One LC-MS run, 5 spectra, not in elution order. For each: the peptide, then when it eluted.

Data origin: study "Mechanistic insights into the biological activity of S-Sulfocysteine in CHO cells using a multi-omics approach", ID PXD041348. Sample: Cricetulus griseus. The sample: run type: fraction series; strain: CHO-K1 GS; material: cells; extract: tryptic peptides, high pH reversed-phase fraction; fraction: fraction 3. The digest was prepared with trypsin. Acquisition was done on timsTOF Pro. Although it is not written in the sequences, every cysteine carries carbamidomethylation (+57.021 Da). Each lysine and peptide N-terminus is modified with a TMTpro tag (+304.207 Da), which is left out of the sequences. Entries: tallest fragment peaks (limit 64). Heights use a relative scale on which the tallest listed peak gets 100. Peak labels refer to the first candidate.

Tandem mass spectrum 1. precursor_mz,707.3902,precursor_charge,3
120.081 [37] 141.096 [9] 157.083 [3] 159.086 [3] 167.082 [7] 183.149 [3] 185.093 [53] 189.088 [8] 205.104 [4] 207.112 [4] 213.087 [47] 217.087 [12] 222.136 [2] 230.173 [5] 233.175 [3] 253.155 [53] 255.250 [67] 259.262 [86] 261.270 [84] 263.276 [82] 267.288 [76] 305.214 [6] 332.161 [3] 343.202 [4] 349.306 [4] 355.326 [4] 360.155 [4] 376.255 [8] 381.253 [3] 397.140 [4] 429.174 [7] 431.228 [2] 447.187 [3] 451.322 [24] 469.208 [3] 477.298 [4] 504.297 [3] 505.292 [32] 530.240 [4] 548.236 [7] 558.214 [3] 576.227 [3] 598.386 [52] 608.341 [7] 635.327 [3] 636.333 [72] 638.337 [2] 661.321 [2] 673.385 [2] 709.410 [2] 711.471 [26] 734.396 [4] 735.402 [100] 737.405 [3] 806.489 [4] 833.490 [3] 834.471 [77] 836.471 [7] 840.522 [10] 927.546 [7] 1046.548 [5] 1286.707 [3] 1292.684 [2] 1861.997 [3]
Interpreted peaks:
- y1 +K, 451.322
- y2 +F, 598.386
- y3 +L, 711.471
- y4 +E, 840.522
- y5 +S, 927.546
- y8 +PDF, 1286.707
- b1 +A, 376.255
- b2 +E, 505.292
- b3 +M, 636.333
- b4 +V, 735.402
- b5 +V, 834.471
- b7 +PD, 1046.548
- y10-NH3++, 734.396
- a2, 477.298
- a3, 608.341
- internal PDF, 360.155
- internal PDFS, 447.187
- internal PDFSE, 576.227
- imm(F), 120.081
- tag ion, 305.214
Top hit: AEMVVPDFSELFK 0.99
RT: 169.3 min

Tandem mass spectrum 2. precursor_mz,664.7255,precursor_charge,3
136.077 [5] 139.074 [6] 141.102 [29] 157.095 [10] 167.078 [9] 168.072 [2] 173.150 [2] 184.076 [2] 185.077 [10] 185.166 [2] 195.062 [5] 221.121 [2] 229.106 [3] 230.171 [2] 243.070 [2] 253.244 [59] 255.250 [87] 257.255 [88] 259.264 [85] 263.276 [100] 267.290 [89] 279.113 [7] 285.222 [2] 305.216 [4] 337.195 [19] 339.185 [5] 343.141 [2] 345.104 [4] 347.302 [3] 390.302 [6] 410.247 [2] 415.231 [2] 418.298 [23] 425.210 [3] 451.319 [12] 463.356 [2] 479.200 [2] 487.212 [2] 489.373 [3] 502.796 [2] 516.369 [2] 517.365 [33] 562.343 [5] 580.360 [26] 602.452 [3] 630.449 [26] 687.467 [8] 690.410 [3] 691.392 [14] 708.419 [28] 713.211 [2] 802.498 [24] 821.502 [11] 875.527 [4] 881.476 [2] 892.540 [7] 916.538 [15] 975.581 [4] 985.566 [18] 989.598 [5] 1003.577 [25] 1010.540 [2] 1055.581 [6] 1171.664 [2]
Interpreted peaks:
- y1 +K, 451.319
- y2 +E, 580.360
- y3 +Q, 708.419
- y4 +L, 821.502
- y5 +A, 892.540
- y6 +P, 989.598
- b1 +L, 418.298
- b2 +V, 517.365
- b3 +L, 630.449
- b4 +G, 687.467
- b5 +D, 802.498
- b6 +N, 916.538
- b7 +S, 1003.577
- b9 +PA, 1171.664
- y3-H2O, 690.410
- y3-NH3, 691.392
- b7-H2O, 985.566
- a1, 390.302
- a2, 489.373
- a3, 602.452
- a7, 975.581
- tag ion, 305.216
Top hit: LVLGDNSPALQEK 0.99
RT: 112.6 min

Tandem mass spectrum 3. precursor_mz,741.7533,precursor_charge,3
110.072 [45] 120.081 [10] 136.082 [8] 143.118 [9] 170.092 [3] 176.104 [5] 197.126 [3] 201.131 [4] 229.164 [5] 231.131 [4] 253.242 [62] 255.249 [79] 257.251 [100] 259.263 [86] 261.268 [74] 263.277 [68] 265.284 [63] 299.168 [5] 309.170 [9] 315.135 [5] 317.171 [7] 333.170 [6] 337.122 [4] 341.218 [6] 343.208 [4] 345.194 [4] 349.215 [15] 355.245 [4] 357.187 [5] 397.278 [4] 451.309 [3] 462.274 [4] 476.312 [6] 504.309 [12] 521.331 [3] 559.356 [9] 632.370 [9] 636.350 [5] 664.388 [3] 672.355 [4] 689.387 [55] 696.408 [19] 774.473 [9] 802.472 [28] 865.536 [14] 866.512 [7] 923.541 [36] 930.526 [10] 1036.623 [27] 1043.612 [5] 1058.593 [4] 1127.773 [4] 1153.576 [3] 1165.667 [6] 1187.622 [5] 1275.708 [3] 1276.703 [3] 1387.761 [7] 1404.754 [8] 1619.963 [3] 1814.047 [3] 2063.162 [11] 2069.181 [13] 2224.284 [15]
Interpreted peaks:
- y5, 559.356
- y6 +H, 696.408
- y8 +GL, 866.512
- y9 +G, 923.541
- y9++, 462.274
- y10 +L, 1036.623
- y11 +E, 1165.667
- b2 +QA, 504.309
- b3 +Q, 632.370
- b4 +G, 689.387
- b5 +L, 802.472
- b6 +Q, 930.526
- b7 +Q, 1058.593
- b8 +E, 1187.622
- y12-H2O, 1275.708
- y12-NH3, 1276.703
- y13-NH3, 1404.754
- b4-NH3, 672.355
- a2, 476.312
- a5, 774.473
- internal QGL, 299.168
- internal LGGL, 341.218
- imm(H), 110.072
Top hit: QAQGLQQELGGLHSALLR 0.99
RT: 116.6 min

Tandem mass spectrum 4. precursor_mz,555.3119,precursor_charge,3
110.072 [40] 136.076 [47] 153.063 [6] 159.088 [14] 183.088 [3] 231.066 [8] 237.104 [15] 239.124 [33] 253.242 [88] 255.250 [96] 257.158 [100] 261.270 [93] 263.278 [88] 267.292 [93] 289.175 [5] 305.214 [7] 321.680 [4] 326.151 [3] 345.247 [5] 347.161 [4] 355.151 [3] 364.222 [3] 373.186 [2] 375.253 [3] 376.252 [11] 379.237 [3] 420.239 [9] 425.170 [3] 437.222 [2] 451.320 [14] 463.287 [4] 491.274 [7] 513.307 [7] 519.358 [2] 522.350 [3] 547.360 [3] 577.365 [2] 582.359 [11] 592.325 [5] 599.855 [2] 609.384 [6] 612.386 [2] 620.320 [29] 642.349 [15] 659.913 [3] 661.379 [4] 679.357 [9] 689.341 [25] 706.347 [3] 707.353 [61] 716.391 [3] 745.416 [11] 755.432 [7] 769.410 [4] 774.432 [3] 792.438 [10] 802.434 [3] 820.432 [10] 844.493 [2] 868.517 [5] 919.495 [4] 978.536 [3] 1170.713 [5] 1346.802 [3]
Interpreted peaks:
- y1 +K, 451.320
- y2 +M, 582.359
- y3 +Y, 745.416
- y4 +V, 844.493
- b1 +D, 420.239
- b2 +A, 491.274
- b3 +E, 620.320
- b4 +S, 707.353
- b5 +L, 820.432
- b6 +V, 919.495
- b4-H2O, 689.341
- b5-H2O, 802.434
- a2, 463.287
- a3, 592.325
- a4, 679.357
- a5, 792.438
- imm(Y), 136.076
- tag ion, 305.214
Top hit: DAESLVYMK 0.99
Probable second peptide in the scan: AHEILPDLVCCSAK, charge 4, m/z 556.05; its peaks: b2 513.307, y3 609.384, b3 642.349, b4 755.432, b5 868.517
RT: 108.5 min

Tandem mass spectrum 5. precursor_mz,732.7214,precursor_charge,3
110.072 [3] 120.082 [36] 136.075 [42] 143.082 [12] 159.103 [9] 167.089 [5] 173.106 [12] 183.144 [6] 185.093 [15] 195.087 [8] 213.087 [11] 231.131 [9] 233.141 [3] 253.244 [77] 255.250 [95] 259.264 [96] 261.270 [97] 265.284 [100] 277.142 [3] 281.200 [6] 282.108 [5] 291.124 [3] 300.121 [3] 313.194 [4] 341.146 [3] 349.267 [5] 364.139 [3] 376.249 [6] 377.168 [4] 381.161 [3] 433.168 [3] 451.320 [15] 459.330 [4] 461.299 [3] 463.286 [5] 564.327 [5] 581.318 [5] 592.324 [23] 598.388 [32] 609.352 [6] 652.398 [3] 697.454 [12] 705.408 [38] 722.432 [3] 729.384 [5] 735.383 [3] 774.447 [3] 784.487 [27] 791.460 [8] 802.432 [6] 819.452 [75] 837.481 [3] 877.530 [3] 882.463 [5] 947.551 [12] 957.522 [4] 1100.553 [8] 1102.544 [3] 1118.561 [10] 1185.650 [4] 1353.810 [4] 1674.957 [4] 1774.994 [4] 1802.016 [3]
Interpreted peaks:
- y1 +K, 451.320
- y2 +F, 598.388
- y3 +V, 697.454
- y4 +S, 784.487
- y5 +Y, 947.551
- b1 +A, 376.249
- b2 +S, 463.286
- b3 +E, 592.324
- b4 +L, 705.408
- b5 +N, 819.452
- b8 +PDS, 1118.561
- b5-NH3, 802.432
- b8-H2O, 1100.553
- a3, 564.327
- a5, 791.460
- internal PDS-H2O, 282.108
- internal PDS, 300.121
- imm(F), 120.082
- imm(Y), 136.075
Top hit: ASELNPDSMYSVFK 0.99
RT: 137.3 min